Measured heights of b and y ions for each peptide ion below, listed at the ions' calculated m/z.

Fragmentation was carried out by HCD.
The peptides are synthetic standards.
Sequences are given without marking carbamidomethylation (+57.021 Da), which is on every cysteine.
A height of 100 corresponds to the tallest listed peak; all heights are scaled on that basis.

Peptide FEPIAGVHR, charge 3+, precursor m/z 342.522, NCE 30
156.593(3) y2++
175.119(27) y1+
206.127(1) y3++
234.638(3) y4++
270.156(9) y5++
277.118(10) b2+
312.178(12) y2+
326.698(3) y6++
375.224(6) y7++
411.246(4) y3+
468.268(29) y4+
539.305(100) y5+
652.389(32) y6+

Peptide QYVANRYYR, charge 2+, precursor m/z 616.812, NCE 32
175.119(100) y1+
292.129(37) b2+
338.182(14) y2+
386.198(6) y5++
391.198(18) b3+
421.717(6) y6++
471.251(12) y7++
501.246(20) y3+
529.756(6) b8++
552.783(18) y8++
732.379(5) b6+
771.390(5) y5+
842.427(10) y6+
895.442(5) b7+
941.495(9) y7+
1058.505(36) b8+

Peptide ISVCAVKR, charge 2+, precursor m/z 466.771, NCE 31
175.119(24) y1+
201.123(27) b2+
303.214(6) y2+
317.179(27) y5++
366.713(37) y6++
402.282(10) y3+
410.229(67) y7++
473.319(38) y4+
633.350(100) y5+
732.419(59) y6+
819.451(85) y7+

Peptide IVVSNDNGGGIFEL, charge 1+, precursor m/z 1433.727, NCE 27
213.160(10) b2+
261.145(2) y2+
312.228(9) b3+
399.260(5) b4+
408.213(7) y3+
513.303(6) b5+
521.297(2) y4+
578.318(4) y5+
635.340(4) y6+
692.361(16) y7+
742.373(26) b7+
799.394(28) b8+
806.404(26) y8+
856.416(21) b9+
913.437(79) b10+
921.431(9) y9+
1026.521(100) b11+
1035.474(16) y10+
1122.506(34) y11+
1173.590(37) b12+
1221.575(23) y12+
1302.632(40) b13+
1320.643(2) y13+

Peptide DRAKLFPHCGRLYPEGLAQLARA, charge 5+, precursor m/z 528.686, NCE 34
215.642(2) y4++
246.156(9) y2+
279.672(2) y5++
315.190(2) y6++
317.193(40) y3+
366.214(2) b6++
414.740(3) b7++
430.277(60) y4+
471.267(2) b4+
483.269(10) b8++
484.594(2) b12+++
538.949(27) b13+++
558.336(39) y5+
563.285(2) b9++
571.300(5) b14+++
614.314(21) b15+++
629.373(18) y6+
633.321(100) b16+++
669.846(1) b11++
671.016(19) b17+++
694.695(8) b18+++
726.388(2) b12++
731.420(5) b6+
737.381(1) b19+++
807.920(13) b13++
920.967(2) b15++
949.478(35) b16++
1006.020(4) b17++
1041.539(2) b18++

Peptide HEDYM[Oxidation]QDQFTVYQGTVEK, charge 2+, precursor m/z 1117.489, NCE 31
147.113(25) y1+
267.109(100) b2+
276.155(41) y2+
375.224(33) y3+
382.136(51) b3+
476.271(19) y4+
533.293(74) y5+
545.199(33) b4+
605.727(7) b9++
656.251(13) b10++
661.352(28) y6+
692.234(22) b5+
820.293(10) b6+
824.415(88) y7+
923.483(19) y8+
935.320(34) b7+
1024.531(32) y9+
1063.379(21) b8+
1171.599(22) y10+
1210.447(20) b9+
1299.658(18) y11+
1311.495(15) b10+
1410.563(27) b11+
1414.685(16) y12+
1542.743(6) y13+
1573.626(18) b12+

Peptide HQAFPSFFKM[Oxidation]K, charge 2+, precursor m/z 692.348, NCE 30
147.113(12) y1+
266.125(100) b2+
294.148(37) y2+
337.162(23) b3+
422.243(13) y3+
484.230(41) b4+
569.312(6) y4+
623.818(7) y10++
668.315(4) b6+
716.380(5) y5+
815.383(13) b7+
900.465(49) y7+
962.452(15) b8+
1047.533(15) y8+
1090.547(29) b9+
1118.570(59) y9+
1246.629(13) y10+

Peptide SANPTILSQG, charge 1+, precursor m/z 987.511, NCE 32
204.098(28) y2+
273.119(44) b3+
291.130(19) y3+
370.172(12) b4+
404.214(19) y4+
471.220(31) b5+
584.304(72) b6+
697.388(43) b7+
715.398(100) y7+
784.420(12) b8+

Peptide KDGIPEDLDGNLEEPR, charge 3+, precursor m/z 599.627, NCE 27
175.119(5) y1+
244.129(26) b2+
256.147(1) b5++
272.172(54) y2+
320.669(1) b6++
322.174(9) y5++
378.182(5) b7++
379.196(3) y6++
401.214(38) y3+
407.706(2) y7++
414.235(64) b4+
434.724(3) b8++
492.238(2) b9++
511.287(5) b5+
520.748(2) b10++
530.257(100) y4+
577.770(6) b11++
634.312(9) b12++
640.330(10) b6+
643.341(36) y5+
692.323(26) y12++
755.357(60) b7+
757.384(14) y6+
814.405(31) y7+
868.441(11) b8+
929.432(29) y8+
983.468(9) b9+
1040.490(8) b10+
1042.516(3) y9+
1154.532(20) b11+
1157.543(3) y10+
1267.616(1) b12+

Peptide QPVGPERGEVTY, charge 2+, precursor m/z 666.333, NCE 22
182.081(39) y1+
226.119(3) b2+
283.129(100) y2+
325.187(7) b3+
382.197(9) y3+
475.738(6) b9++
504.243(14) y9++
525.272(3) b10++
553.777(12) y10++
568.261(2) y5+
575.796(12) b11++
602.304(7) y11++
724.362(5) y6+
950.458(10) y8+
1007.479(20) y9+
1049.537(4) b10+
1106.548(8) y10+

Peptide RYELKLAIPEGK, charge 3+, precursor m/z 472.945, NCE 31
147.113(46) y1+
204.134(35) y2+
320.172(2) b2+
333.177(5) y3+
364.221(2) y7++
402.242(33) b6++
430.230(100) y4+
437.761(18) b7++
449.214(28) b3+
494.303(7) b8++
543.314(24) y5+
562.298(40) b4+
607.351(4) b10++
614.351(35) y6+
690.393(39) b5+
727.435(22) y7+
803.477(6) b6+
874.515(7) b7+
987.599(4) b8+

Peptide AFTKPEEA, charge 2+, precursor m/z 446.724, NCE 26
219.098(12) y2+
273.158(5) b5++
320.160(3) b3+
337.679(5) b6++
348.140(2) y3+
402.200(2) b7++
445.193(28) y4+
448.255(55) b4+
545.308(10) b5+
674.351(100) b6+
803.393(53) b7+